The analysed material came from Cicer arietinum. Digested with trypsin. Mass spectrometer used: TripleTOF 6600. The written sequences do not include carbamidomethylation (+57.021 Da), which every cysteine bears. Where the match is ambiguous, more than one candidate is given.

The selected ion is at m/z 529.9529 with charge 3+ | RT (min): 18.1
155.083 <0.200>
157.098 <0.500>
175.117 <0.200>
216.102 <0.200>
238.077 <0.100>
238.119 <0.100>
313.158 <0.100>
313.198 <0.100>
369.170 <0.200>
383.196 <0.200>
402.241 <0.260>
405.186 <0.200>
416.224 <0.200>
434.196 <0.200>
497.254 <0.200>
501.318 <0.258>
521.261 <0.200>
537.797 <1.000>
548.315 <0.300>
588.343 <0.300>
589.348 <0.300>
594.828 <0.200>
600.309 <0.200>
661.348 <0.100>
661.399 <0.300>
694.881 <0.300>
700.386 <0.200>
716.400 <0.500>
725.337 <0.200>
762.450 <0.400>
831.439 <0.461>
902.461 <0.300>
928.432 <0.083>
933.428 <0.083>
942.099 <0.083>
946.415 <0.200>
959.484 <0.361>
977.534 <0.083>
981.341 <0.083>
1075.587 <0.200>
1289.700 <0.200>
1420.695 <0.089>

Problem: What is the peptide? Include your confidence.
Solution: QAVTNPTNTLSGTKR (confidence 99%)

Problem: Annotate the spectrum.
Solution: 175.117 y_1+, 548.315 y_5+, 661.399 y_6+, 762.450 y_7+, 977.534 y_9+, 537.797 y_10++, 594.828 y_11++, 1289.700 y_12+, 694.881 y_13++, 383.196 b_4-NH3+

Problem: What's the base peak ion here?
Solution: You are looking at y_10++ at m/z 537.797, which corresponds to the last 10 residues (PTNTLSGTKR), charge 2+.

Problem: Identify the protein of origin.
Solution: Heat shock 70 kDa protein, mitochondrial (LOC101491898, A0A1S2YI93), residues 107 to 121 (not unique: other genes encoding it, 1).

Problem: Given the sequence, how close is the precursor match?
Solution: The calculated m/z comes out at 529.9532, for an error of -0.5 ppm.